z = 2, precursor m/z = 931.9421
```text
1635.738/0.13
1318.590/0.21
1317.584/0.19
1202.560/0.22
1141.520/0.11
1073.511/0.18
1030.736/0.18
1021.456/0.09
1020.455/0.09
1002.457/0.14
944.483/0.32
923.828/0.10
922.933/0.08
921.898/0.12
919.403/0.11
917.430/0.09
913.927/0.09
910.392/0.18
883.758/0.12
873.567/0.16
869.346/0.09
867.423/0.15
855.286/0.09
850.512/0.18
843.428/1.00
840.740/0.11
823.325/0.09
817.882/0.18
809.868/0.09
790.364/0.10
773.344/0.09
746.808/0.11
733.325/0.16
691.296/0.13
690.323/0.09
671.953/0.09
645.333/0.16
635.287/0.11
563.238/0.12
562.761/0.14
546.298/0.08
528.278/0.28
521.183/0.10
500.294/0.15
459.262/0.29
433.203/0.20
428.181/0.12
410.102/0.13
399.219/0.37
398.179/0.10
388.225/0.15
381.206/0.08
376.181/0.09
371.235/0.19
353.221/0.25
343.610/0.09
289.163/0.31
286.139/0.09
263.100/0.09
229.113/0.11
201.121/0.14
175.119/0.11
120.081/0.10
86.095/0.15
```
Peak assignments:
175.119 → y1 +R
289.163 → y2 +N
388.225 → y3 +V
459.262 → y4 +A
645.333 → y6 +GE
843.428 → y8 +PT
944.483 → y9 +T
1073.511 → y10 +E
1202.560 → y11 +E
1317.584 → y12 +D
817.882 → y15²⁺ +GLF
867.423 → y16²⁺ +V
286.139 → b3 +EVG
399.219 → b4 +L
546.298 → b5 +F
790.364 → b7 +DE
919.403 → b8 +E
1020.455 → b9 +T
381.206 → b4-H2O
528.278 → b5-H2O
1002.457 → b9-H2O
201.121 → a2
922.933 → precursor-H2O²⁺
263.100 → int(FD)
521.183 → int(FDEE)
86.095 → imm(L/I)
120.081 → imm(F)
1021.456 → b9+i
1318.590 → y12+i
Shortlist:
  EVGLFDEETPTGEAVNR (very high)
PTMs: none
Precursor error: +0.1 ppm
Share of listed intensity explained: 56%
Backbone bonds with an ion: 14 of 16
Taxon: Haloferax mediterranei

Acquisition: Taxonomy: Haloferax mediterranei ATCC 33500. Digestion of the proteins employed trypsin. Precursors were fragmented using CID.